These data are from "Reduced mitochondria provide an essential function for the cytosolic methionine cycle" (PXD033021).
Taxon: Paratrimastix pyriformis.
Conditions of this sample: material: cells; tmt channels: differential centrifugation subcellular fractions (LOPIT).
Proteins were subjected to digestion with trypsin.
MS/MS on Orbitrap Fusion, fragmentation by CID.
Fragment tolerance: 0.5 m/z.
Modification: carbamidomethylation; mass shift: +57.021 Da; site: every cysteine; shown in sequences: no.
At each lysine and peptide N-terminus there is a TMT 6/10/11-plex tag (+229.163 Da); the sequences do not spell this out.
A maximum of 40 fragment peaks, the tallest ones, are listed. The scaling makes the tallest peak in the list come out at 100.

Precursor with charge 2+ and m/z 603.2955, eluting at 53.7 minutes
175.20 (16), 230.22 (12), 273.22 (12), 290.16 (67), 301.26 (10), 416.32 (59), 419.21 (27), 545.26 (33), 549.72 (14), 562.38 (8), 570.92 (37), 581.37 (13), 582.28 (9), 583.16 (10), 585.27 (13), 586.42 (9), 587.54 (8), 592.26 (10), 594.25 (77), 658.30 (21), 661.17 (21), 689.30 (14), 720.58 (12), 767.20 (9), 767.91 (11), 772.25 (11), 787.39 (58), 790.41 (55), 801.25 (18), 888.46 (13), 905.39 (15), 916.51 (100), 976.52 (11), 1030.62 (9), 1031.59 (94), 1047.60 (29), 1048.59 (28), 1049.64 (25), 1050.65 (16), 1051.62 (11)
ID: ADELEEDR
Certainty: firm, 99%
Not ruled out: -
Mods: only the fixed ones; Mass error: -0.8 ppm; Share of listed intensity explained: 64%; Cleavages seen: 7 of 7; Species: Paratrimastix pyriformis; Residues the ladder does not order: none
Matched peaks: 916.51: b6, 1031.59: b7, 594.25: prec-18^2, 290.16: y2, 416.32: b2, 787.39: b5, 790.41: y6, 545.26: b3, 419.21: y3, 658.30: b4, 175.20: y1, 905.39: y7, 888.46: a6 or y7-17, 273.22: a1, 301.26: b1